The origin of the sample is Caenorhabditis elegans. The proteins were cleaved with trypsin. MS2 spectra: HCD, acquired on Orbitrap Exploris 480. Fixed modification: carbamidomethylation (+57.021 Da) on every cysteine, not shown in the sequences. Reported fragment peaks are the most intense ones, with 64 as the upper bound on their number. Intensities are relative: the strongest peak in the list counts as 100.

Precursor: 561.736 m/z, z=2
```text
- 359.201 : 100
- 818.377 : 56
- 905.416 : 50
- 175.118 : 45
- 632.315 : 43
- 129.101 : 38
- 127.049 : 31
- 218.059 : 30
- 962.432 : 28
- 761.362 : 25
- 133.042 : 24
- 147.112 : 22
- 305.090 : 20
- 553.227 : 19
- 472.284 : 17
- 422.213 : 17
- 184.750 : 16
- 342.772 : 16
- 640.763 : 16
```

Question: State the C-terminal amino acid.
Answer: Arginine [R].

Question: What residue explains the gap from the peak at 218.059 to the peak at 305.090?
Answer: The step is 87.031; serine (S) has residue mass 87.032 and matches it.

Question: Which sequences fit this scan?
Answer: CGSGECIPSR (prob. 99%)

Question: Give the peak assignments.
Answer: [(133.042, "a1"), (175.118, "y1"), (218.059, "b2"), (305.090, "b3"), (359.201, "y3"), (472.284, "y4"), (553.227, "precursor-NH3++"), (632.315, "y5"), (761.362, "y6"), (818.377, "y7"), (905.416, "y8"), (962.432, "y9")]

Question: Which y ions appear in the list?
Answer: y1, y3, y4, y5, y6, y7, y8 and y9.

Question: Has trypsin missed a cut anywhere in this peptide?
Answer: Missed sites: 0.